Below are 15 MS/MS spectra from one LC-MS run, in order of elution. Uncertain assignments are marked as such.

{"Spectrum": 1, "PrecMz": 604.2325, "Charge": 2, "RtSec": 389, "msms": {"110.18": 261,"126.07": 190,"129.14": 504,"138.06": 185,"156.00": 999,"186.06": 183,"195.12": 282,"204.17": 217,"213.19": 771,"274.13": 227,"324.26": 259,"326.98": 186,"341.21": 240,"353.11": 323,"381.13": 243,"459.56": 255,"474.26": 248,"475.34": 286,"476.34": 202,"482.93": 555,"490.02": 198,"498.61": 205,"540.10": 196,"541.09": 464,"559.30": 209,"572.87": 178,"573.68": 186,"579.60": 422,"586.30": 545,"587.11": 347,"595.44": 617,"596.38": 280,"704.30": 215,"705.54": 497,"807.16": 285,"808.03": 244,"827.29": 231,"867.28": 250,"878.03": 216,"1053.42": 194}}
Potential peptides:
- GGEHC[Carbamidomethyl]YYQGH | 0.99
Neutral mass: 1206.450 Da | Termini: one end was not made by the enzyme
Matched peaks: 110.18 H immonium, 138.06 y1-H2O, 156.00 y1, 195.12 y2-H2O, 213.19 y2, 341.21 y3, 353.11 a4 or b6 2+, 381.13 b4, 482.93 y7 2+, 541.09 b5, 595.44 precursor-H2O 2+, 704.30 b6, 827.29 y6, 867.28 b7

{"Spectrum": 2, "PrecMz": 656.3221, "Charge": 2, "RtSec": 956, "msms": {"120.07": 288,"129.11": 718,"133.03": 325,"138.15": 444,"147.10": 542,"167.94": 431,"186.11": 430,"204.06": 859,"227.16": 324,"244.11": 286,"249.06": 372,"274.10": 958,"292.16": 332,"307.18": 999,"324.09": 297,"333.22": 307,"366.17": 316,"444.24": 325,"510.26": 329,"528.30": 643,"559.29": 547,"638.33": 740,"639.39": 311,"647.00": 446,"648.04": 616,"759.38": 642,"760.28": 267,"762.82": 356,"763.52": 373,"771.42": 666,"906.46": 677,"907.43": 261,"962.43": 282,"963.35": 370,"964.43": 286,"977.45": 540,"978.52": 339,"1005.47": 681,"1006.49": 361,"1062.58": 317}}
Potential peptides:
- RTGESVEFVC[Carbamidomethyl]K | 0.99
Neutral mass: 1310.630 Da | Termini: one end was not made by the enzyme
Matched peaks: 120.07 F immonium, 129.11 a1, 147.10 y1, 307.18 y2, 444.24 b4, 759.38 b7, 760.28 b7 isotope, 906.46 b8, 907.43 b8 isotope, 1005.47 b9, 1006.49 b9 isotope

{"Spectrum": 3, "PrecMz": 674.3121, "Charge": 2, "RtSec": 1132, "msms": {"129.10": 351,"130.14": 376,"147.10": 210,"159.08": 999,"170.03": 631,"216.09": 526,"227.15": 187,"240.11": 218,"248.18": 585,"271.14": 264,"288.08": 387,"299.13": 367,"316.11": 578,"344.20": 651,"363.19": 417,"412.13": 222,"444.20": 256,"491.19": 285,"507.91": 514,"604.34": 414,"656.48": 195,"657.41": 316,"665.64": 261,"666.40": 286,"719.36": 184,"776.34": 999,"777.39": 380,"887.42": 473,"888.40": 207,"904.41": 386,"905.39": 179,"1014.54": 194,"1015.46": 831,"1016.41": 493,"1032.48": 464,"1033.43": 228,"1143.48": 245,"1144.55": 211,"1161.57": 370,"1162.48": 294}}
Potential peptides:
- WQ[Deamidated]QQGDLQDTK | 0.99
Neutral mass: 1346.610 Da
Matched peaks: 129.10 y1-H2O, 147.10 y1, 248.18 y2, 288.08 a2, 299.13 b2-NH3, 316.11 b2, 363.19 y3, 444.20 b3, 491.19 y4, 604.34 y5, 719.36 y6, 776.34 y7, 777.39 y7 isotope, 904.41 y8, 905.39 y8 isotope, 1014.54 y9-H2O, 1032.48 y9, 1033.43 y9 isotope, 1143.48 y10-H2O, 1161.57 y10, 1162.48 y10 isotope

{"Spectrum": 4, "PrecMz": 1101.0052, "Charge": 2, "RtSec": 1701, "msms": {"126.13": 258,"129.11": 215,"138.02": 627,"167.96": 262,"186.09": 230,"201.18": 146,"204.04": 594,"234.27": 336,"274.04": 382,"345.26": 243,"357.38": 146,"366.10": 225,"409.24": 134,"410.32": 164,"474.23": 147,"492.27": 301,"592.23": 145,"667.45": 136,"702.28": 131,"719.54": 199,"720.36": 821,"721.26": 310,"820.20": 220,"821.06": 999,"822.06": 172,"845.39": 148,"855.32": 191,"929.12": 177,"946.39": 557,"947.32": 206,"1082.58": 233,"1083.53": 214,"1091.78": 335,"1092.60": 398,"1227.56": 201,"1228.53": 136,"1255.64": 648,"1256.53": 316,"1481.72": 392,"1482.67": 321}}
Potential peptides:
- SGEATDGARPQ[Deamidated]ALPEPMQ[Deamidated]ESK | 0.85
- something unlisted | 0.15
Neutral mass: 2199.996 Da
Matched peaks: 129.11 y1-H2O, 234.27 y2, 274.04 b3, 345.26 b4 or y3-H2O, 474.23 y4-H2O, 492.27 y4, 702.28 y6-H2O, 720.36 y6, 721.26 y6 isotope, 821.06 y15 2+, 845.39 b9, 929.12 y17 2+, 946.39 y8, 947.32 y8 isotope, 1091.78 precursor-H2O 2+, 1255.64 b13, 1256.53 b13 isotope, 1481.72 b15, 1482.67 b15 isotope

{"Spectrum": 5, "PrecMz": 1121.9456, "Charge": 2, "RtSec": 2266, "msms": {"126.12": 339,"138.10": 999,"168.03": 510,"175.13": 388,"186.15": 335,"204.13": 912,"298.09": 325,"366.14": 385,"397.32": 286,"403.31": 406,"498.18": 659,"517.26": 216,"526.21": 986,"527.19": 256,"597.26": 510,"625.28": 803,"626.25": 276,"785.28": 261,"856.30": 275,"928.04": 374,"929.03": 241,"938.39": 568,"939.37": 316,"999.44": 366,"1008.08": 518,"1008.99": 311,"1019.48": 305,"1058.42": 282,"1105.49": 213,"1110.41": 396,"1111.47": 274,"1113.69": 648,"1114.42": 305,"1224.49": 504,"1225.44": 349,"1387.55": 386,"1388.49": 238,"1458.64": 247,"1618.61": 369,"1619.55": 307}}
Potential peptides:
- LDC[Carbamidomethyl]HVC[Carbamidomethyl]AYNGDNC[Carbamidomethyl]FNPMR | 0.99
Neutral mass: 2241.877 Da | Termini: one end was not made by the enzyme
Matched peaks: 175.13 y1, 403.31 y3, 498.18 a4, 517.26 y4, 526.21 b4, 527.19 b4 isotope, 597.26 a5, 625.28 b5, 626.25 b5 isotope, 785.28 b6, 856.30 b7, 928.04 y15 2+, 938.39 y7, 939.37 y7 isotope, 1008.08 y16 2+, 1019.48 b8, 1105.49 a9, 1110.41 y9, 1111.47 y9 isotope, 1224.49 y10, 1225.44 y10 isotope, 1387.55 y11, 1388.49 y11 isotope, 1458.64 y12, 1618.61 y13, 1619.55 y13 isotope

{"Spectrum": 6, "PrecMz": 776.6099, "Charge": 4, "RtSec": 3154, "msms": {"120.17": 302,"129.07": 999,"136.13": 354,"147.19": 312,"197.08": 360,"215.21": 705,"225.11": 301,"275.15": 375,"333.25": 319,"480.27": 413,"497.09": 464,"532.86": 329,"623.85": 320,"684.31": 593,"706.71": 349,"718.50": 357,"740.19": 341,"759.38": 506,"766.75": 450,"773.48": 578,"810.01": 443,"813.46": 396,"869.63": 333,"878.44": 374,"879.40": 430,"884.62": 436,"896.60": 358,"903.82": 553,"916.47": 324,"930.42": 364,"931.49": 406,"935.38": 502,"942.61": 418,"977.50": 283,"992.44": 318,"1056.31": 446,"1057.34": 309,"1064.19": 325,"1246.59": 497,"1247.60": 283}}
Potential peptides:
- ELSSFIDKGQELC[Carbamidomethyl]ADYSENTFTEYKK with an M+1 precursor | 0.60
- ELSSFIDKGQ[Deamidated]ELC[Carbamidomethyl]ADYSENTFTEYKK | 0.20
- ELSSFIDKGQELC[Carbamidomethyl]ADYSEN[Deamidated]TFTEYKK | 0.05
- something unlisted | 0.15
Neutral mass: 3102.410 Da (M+1 peak)
Matched peaks for the first candidate: 120.17 F immonium, 129.07 y1-H2O, 136.13 Y immonium, 147.19 y1, 215.21 a2, 275.15 y2, 532.86 y13 3+, 623.85 y15 3+ or y10 2+, 878.44 y14 2+, 916.47 y7, 935.38 y15 2+, 977.50 b9, 1246.59 y10, 1247.60 y10 isotope

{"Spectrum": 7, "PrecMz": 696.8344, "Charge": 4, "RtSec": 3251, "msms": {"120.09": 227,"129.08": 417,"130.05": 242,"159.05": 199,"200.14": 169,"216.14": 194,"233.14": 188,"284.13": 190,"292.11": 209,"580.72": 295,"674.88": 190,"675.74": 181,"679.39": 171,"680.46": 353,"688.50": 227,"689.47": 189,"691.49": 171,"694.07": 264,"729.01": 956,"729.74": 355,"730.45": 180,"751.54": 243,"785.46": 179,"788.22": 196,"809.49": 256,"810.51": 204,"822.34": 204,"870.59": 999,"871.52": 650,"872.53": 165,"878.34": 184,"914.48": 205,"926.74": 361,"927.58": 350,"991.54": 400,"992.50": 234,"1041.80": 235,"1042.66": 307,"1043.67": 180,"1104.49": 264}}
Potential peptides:
- SGAQATWTELPWPHEKVDGALCMEK | 0.90
Neutral mass: 2783.308 Da
Matched peaks: 129.08 y1-H2O, 159.05 W immonium, 216.14 b3, 580.72 y15 3+, 680.46 y12 2+, 729.01 y13 2+, 751.54 y7, 822.34 y14 2+, 870.59 y15 2+, 914.48 b9-H2O, 926.74 y16 2+, 991.54 y17 2+

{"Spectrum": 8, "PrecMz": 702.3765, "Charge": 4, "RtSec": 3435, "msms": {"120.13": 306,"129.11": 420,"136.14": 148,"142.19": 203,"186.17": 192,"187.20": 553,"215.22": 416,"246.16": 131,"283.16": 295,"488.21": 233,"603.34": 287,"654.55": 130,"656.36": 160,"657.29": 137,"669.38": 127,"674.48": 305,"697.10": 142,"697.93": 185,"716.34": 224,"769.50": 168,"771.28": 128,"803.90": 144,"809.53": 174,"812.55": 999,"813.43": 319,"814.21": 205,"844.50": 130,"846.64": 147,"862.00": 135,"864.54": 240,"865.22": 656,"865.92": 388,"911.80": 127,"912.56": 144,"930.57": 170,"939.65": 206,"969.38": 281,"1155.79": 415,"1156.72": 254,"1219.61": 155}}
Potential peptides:
- ITPGKPYILTVPGHLDEMQLDIQ[Deamidated]AR | 0.95
Neutral mass: 2805.477 Da
Matched peaks: 136.14 Y immonium, 187.20 a2, 215.22 b2, 246.16 y2, 488.21 y4, 603.34 y5, 669.38 b13 2+, 716.34 y6, 812.55 y14 2+, 844.50 y7, 862.00 y15 2+, 865.22 y23 3+, 912.56 y16 2+, 969.38 y17 2+, 1155.79 y20 2+, 1219.61 y10 or y21 2+

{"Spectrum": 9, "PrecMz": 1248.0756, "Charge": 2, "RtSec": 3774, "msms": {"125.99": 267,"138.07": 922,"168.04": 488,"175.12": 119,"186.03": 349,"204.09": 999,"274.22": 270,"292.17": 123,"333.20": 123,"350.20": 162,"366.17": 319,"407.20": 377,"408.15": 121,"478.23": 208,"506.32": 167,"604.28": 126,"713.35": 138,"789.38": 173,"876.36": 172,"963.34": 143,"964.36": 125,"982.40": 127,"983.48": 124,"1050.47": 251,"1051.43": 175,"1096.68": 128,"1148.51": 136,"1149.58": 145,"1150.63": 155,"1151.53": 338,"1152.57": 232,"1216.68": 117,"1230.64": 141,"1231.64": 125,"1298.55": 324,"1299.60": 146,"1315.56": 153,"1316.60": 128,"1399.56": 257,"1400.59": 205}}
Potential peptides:
- DYAGVFSDAGLTFTSSSGQQTAQ[Deamidated]R | 0.55
- DYAGVFSDAGLTFTSSSGQQ[Deamidated]TAQR | 0.35
- DYAGVFSDAGLTFTSSSGQ[Deamidated]QTAQR | 0.05
These differ only in where the modification sits.
Neutral mass: 2494.137 Da
Matched peaks for the first candidate: 175.12 y1, 350.20 b3, 407.20 b4, 408.15 b4 isotope, 478.23 a5, 506.32 b5, 604.28 y5, 789.38 y7, 876.36 y8, 963.34 y9, 1050.47 y10, 1051.43 y10 isotope, 1096.68 b11, 1151.53 y11, 1152.57 y11 isotope, 1298.55 y12, 1299.60 y12 isotope, 1399.56 y13, 1400.59 y13 isotope

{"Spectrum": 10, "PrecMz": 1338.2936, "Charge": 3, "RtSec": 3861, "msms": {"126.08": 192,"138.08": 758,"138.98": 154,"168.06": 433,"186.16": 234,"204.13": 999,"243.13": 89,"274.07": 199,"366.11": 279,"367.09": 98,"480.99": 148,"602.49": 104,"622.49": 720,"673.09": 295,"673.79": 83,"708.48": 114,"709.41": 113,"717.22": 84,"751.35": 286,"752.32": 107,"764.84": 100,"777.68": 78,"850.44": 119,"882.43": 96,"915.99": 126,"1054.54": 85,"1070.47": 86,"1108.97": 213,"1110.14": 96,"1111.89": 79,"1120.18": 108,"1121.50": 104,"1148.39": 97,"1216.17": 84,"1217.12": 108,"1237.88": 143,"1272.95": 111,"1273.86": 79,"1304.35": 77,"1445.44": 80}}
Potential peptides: none found
Neutral mass: 4011.859 Da

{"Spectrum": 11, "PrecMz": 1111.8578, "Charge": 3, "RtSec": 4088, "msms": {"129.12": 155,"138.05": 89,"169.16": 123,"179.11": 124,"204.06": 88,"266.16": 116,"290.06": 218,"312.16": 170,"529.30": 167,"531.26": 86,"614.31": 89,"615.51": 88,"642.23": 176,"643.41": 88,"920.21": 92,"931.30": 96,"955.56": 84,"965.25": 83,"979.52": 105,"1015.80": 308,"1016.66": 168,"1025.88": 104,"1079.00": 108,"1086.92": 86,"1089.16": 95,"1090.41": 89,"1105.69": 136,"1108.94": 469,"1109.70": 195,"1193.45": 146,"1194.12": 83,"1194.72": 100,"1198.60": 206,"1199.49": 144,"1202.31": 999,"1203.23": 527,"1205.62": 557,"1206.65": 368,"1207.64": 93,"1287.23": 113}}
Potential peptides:
- C[Carbamidomethyl]Q[Deamidated]PVDC[Carbamidomethyl]GIPESIENGKVEDPESTLFGSVIR | 0.90
Neutral mass: 3332.552 Da
Matched peaks: 266.16 y5 2+, 290.06 b2, 531.26 y5, 931.30 b8, 979.52 y9, 1015.80 y28 3+, 1089.16 y20 2+, 1108.94 y10, 1202.31 y22 2+, 1205.62 y11, 1206.65 y11 isotope, 1287.23 y24 2+

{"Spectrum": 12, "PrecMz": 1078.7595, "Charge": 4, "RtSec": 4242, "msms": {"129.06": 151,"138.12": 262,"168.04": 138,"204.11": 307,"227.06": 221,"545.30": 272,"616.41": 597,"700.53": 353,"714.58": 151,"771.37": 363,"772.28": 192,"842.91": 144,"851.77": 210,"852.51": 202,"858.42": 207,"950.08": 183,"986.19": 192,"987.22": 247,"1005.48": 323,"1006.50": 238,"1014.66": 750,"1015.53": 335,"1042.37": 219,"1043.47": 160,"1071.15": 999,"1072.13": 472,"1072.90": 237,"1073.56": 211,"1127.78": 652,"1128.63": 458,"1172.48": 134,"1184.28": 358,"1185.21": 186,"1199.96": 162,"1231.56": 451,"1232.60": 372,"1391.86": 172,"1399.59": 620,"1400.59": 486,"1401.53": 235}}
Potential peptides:
- YRLHDNQN[Deamidated]GWSGDSAPVELILSDETLPAPEFSPEPESGR with an M+1 precursor | 0.85
- something unlisted | 0.15
Neutral mass: 4311.009 Da (M+1 peak)
Matched peaks: 545.30 y5, 616.41 y11 2+, 700.53 y13 2+, 714.58 b19 3+, 771.37 y7, 772.28 y7 isotope, 842.91 b15-H2O 2+, 851.77 b15 2+, 858.42 y8, 950.08 b17 2+, 1005.48 y9, 1006.50 y9 isotope, 1014.66 b18 2+, 1042.37 b8, 1043.47 b8 isotope, 1071.15 b19 2+, 1127.78 b20 2+, 1184.28 b21 2+, 1231.56 y11, 1232.60 y11 isotope, 1399.59 y13, 1400.59 y13 isotope

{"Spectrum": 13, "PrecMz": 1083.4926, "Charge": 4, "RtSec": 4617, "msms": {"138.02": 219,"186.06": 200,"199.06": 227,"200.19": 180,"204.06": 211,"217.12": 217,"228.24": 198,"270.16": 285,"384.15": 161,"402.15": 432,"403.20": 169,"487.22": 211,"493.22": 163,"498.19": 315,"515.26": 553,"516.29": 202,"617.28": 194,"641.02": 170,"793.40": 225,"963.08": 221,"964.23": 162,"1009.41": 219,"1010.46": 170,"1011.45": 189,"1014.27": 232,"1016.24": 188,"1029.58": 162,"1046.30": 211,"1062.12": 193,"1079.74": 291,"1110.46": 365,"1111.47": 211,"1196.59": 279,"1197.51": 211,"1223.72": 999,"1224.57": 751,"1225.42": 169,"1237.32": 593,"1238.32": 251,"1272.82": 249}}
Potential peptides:
- DTANLFPQTSLTLHMWPDTEGTFN[Deamidated]VEC[Carbamidomethyl]LTTDHYTGGMK with an M+1 precursor | 0.75
- DTANLFPQ[Deamidated]TSLTLHMWPDTEGTFNVEC[Carbamidomethyl]LTTDHYTGGMK with an M+1 precursor | 0.15
Neutral mass: 4329.941 Da (M+1 peak)
Matched peaks for the first candidate: 199.06 b2-H2O, 217.12 b2, 270.16 b3-H2O, 384.15 b4-H2O, 402.15 b4, 487.22 a5, 493.22 y5, 498.19 b5-NH3, 515.26 b5, 516.29 b5 isotope, 793.40 y7, 1009.41 y9, 1010.46 y9 isotope, 1110.46 y10, 1111.47 y10 isotope, 1223.72 y11 or y32 3+, 1237.32 y22 2+, 1272.82 y33 3+

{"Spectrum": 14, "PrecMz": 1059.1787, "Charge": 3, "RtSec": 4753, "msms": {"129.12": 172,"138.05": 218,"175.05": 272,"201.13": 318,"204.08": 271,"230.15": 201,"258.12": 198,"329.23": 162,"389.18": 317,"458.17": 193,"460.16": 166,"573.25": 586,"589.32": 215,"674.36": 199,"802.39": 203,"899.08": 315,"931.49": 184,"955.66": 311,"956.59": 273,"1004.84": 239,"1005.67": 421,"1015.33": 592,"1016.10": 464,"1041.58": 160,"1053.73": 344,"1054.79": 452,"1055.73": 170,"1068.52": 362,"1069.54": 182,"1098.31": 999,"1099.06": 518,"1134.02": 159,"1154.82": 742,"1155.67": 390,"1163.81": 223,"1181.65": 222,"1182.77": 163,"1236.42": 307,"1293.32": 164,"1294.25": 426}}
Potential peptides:
- MPC[Carbamidomethyl]AEDYLSVVLN[Deamidated]QLC[Carbamidomethyl]VLHEKTPVSDR with an M+1 precursor | 0.65
- MPC[Carbamidomethyl]AEDYLSVVLNQ[Deamidated]LC[Carbamidomethyl]VLHEKTPVSDR with an M+1 precursor | 0.15
- MPC[Carbamidomethyl]AEDYLSVVLN[Deamidated]Q[Deamidated]LC[Carbamidomethyl]VLHEKTPVSDR | 0.05
- something unlisted | 0.15
The extra dalton could be deamidation or an isotope peak.
Neutral mass: 3174.514 Da (M+1 peak)
Matched peaks for the first candidate: 175.05 y1, 201.13 a2, 389.18 b3, 458.17 y4-H2O, 460.16 b4, 573.25 y5, 589.32 b5, 674.36 y6, 802.39 y7, 899.08 y15 2+, 931.49 y8, 955.66 y16 2+, 1004.84 y17 2+, 1015.33 y26 3+, 1054.79 y18 2+, 1068.52 y9, 1069.54 y9 isotope, 1098.31 y19 2+, 1154.82 y20 2+, 1181.65 y10, 1182.77 y10 isotope, 1236.42 y21 2+

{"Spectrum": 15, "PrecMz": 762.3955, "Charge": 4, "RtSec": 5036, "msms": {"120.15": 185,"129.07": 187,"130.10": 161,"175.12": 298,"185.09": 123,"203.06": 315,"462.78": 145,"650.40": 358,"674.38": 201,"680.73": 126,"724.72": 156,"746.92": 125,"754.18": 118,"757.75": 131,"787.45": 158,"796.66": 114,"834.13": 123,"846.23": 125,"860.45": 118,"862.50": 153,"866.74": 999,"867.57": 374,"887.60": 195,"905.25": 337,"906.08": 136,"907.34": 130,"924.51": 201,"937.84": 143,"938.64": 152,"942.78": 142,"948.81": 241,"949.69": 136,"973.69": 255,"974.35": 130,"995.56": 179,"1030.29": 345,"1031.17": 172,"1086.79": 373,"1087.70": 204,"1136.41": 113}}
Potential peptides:
- TTMDPNDVILATHASVDNLLHLSGLLER with an M+1 precursor | 0.40
- TTMDPN[Deamidated]DVILATHASVDNLLHLSGLLER | 0.35
- TTMDPNDVILATHASVDN[Deamidated]LLHLSGLLER | 0.10
- something unlisted | 0.15
Neutral mass: 3045.553 Da (M+1 peak)
Matched peaks for the first candidate: 175.12 y1, 185.09 b2-H2O, 203.06 b2, 462.78 y8 2+, 674.38 y6, 724.72 y20 3+, 787.45 y7, 834.13 b16 2+ or y23 3+, 866.74 y24 3+, 887.60 y16 2+, 905.25 y25 3+, 924.51 y8, 937.84 y17 2+, 948.81 y26 3+ or b18 2+, 973.69 y18 2+, 1030.29 y19 2+, 1086.79 y20 2+, 1136.41 y21 2+

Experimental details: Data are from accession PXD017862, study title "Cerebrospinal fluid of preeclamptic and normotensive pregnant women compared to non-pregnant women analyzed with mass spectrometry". Sample origin: Homo sapiens. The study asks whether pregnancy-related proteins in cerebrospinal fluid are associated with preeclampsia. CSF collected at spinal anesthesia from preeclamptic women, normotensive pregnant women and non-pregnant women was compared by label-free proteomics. Digestion enzyme: trypsin. MS instrument: Orbitrap Fusion Lumos | fragmentation: HCD. Low-resolution MS/MS; allow 0.5 m/z on fragment masses.